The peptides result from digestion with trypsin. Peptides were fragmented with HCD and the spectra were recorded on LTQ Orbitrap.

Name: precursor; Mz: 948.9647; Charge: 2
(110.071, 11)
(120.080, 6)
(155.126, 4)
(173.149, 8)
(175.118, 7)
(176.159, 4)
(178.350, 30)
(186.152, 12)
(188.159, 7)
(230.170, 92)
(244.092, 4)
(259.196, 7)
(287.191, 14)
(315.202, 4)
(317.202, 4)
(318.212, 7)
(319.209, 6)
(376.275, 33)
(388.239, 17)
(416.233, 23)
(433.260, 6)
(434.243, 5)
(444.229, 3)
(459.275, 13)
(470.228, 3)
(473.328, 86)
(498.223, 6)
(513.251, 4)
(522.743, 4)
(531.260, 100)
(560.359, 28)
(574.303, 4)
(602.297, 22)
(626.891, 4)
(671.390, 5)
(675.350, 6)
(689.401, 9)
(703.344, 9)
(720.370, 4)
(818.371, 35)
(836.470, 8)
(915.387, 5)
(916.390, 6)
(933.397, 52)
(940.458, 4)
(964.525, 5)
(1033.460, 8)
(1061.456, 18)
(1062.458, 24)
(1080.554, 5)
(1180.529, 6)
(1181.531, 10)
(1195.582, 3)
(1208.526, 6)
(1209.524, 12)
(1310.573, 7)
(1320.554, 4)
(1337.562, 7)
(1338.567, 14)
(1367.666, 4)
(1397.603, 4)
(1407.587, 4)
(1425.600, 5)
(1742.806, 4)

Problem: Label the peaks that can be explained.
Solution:
  376.275 y1 +K(+229.16)
  473.328 y2 +P
  560.359 y3 +S
  689.401 y4 +E
  836.470 y5 +F
  964.525 y6 +Q
  287.191 b1 +(+229.16)-G
  416.233 b2 +E
  531.260 b3 +D
  602.297 b4 +A
  703.344 b5 +T
  818.371 b6 +D
  933.397 b7 +D
  1061.456 b8 +Q
  1208.526 b9 +F
  1337.562 b10 +E
  671.390 y4-H2O
  513.251 b3-H2O
  915.387 b7-H2O
  259.196 a1
  388.239 a2
  574.303 a4
  675.350 a5
  1033.460 a8
  1180.529 a9
  940.458 prec-NH3(2+)
  244.092 internal-DQ
  120.080 imm. F
  230.170 tag ion
  916.390 b7-H2O+i
  1062.458 b8+i

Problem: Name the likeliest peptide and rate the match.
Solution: {"(+229.16)-GEDATDDQFESPK(+229.16)": 0.99}

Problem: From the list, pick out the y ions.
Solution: y1, y2, y3, y4, y5 and y6.

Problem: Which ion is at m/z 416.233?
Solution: The ion observed at m/z 416.233 is b2. It represents the first 2 residues (GE), charge 1+.

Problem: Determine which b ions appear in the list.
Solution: b1, b2, b3, b4, b5, b6, b7, b8, b9 and b10.

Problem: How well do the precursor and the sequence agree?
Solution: We calculate m/z 948.9650, so the error is -0.3 ppm.